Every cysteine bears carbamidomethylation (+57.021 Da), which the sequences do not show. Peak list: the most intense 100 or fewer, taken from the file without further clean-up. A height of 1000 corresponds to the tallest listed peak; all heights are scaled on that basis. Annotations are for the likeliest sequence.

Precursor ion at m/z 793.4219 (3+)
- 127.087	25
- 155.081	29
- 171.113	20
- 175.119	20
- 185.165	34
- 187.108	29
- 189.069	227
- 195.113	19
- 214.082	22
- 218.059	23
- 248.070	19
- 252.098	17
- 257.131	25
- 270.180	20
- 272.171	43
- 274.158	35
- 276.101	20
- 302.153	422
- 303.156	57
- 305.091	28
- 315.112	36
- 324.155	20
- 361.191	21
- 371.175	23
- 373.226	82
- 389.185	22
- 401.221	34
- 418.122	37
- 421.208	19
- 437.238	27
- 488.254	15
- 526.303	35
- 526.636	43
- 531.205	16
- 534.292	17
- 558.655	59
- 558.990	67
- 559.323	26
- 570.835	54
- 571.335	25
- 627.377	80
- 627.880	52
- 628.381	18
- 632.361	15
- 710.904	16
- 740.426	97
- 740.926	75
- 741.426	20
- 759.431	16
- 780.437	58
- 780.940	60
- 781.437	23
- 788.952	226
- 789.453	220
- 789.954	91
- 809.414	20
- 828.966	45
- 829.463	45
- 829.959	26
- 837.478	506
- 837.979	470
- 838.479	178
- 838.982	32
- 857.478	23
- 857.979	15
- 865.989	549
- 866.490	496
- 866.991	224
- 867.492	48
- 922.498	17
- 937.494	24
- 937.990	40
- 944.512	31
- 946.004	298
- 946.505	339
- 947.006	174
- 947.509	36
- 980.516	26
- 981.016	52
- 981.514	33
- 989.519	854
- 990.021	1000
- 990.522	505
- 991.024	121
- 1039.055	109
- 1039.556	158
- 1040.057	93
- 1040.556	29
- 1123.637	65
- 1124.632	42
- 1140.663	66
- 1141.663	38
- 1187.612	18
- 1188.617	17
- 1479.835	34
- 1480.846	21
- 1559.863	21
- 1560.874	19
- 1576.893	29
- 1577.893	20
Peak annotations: internal-GP-CO = 127.087, internal-GP = 155.081, internal-GL = 171.113, y1 = 175.119, internal-VS = 187.108, b2 = 189.069, internal-PP = 195.113, internal-CG = 218.059, internal-SC = 248.070, internal-GLV = 270.180, y2 = 272.171, a3 = 274.158, b3 = 302.153, b3 isotope = 303.156, internal-SCG = 305.091, internal-CGP = 315.112, internal-PPE = 324.155, a4 = 373.226, b4 = 401.221, internal-PPPE = 421.208, internal-PPEL = 437.238, b5 = 488.254, internal-PPPEL = 534.292, y10(2+) = 570.835, y10(2+) isotope = 571.335, y11(2+) = 627.377, y11(2+) isotope = 627.880, y11(2+) 2nd isotope = 628.381, y5 = 632.361, y13(2+) = 740.426, y13(2+) isotope = 740.926, y13(2+) 2nd isotope = 741.426, y14-NH3(2+) = 780.437, y14-NH3(2+) isotope = 780.940, y14-NH3(2+) 2nd isotope = 781.437, y14(2+) = 788.952, y14(2+) isotope = 789.453, y14(2+) 2nd isotope = 789.954, y15-NH3(2+) = 828.966, y15-NH3(2+) isotope = 829.463, y15-NH3(2+) 2nd isotope = 829.959, y15(2+) = 837.478, y15(2+) isotope = 837.979, y15(2+) 2nd isotope = 838.479, y15(2+) 3rd isotope = 838.982, y16-NH3(2+) = 857.478, y16-NH3(2+) isotope = 857.979, y16(2+) = 865.989, y16(2+) isotope = 866.490, y16(2+) 2nd isotope = 866.991, y16(2+) 3rd isotope = 867.492, y17-NH3(2+) = 937.494, y17-NH3(2+) isotope = 937.990, y17(2+) = 946.004, y17(2+) isotope = 946.505, y17(2+) 2nd isotope = 947.006, y17(2+) 3rd isotope = 947.509, y18-H2O(2+) = 980.516, y18-H2O(2+) isotope = 981.016, y18-H2O(2+) 2nd isotope = 981.514, y18(2+) = 989.519, y18(2+) isotope = 990.021, y18(2+) 2nd isotope = 990.522, y18(2+) 3rd isotope = 991.024, y19(2+) = 1039.055, y19(2+) isotope = 1039.556, y19(2+) 2nd isotope = 1040.057, y19(2+) 3rd isotope = 1040.556, y10-NH3 = 1123.637, y10-NH3 isotope = 1124.632, y10 = 1140.663, y10 isotope = 1141.663, y13 = 1479.835, y13 isotope = 1480.846, y14-NH3 = 1559.863, y14-NH3 isotope = 1560.874, y14 = 1576.893, y14 isotope = 1577.893
Proposed peptides:
- MGLVSCGPPPELPLAQVFGRPR - firm
Precursor error: +1.7 ppm | Explained intensity: 94% | Cleavages seen: 13 of 21 | From protein: Brevican core protein (BCAN, Q96GW7) | Location: 810-831 | Measured neutral mass: 2377.244 Da

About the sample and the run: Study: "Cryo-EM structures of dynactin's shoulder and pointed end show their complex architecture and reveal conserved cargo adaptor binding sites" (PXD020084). Sample organism: Homo sapiens. Recorded for this sample: run type: fraction series; material: purified dynactin complex from brain; treatment: BS3 crosslinking; dose: 1.5 mM BS3; time: 2 hours crosslinking at 4 °C; extract: peptide size exclusion crosslink enrichment; fraction: SEC fraction 10. Protease used: trypsin. The instrument was Orbitrap Fusion Lumos.